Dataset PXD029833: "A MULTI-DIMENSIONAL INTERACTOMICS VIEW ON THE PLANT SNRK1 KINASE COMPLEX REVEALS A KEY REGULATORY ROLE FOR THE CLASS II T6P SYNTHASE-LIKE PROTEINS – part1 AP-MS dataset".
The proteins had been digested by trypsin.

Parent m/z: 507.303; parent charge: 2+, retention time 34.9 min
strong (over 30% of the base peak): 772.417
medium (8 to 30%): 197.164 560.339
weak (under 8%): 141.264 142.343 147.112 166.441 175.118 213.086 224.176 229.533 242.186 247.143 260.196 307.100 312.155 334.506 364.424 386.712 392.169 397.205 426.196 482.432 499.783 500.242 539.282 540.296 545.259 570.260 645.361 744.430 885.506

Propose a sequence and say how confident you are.
KLPDVNLSK - highly likely

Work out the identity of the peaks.
- 147.112: y1
- 560.339: y5
- 772.417: y7
- 386.712: y7++
- 885.506: y8
- 242.186: b2
- 224.176: b2-H2O
- 213.086: internal PD
- 312.155: internal PDV
- 426.196: internal PDVN
- 539.282: internal PDVNL

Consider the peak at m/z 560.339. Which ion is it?
The m/z 560.339 peak is y5, meaning the last 5 residues (VNLSK), charge 1+.

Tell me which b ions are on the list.
b2.

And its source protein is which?
Zinc finger CCCH domain-containing protein 17 (At2g02160, Q9ZUM0), residues 174 to 182 (shared; other genes: 4).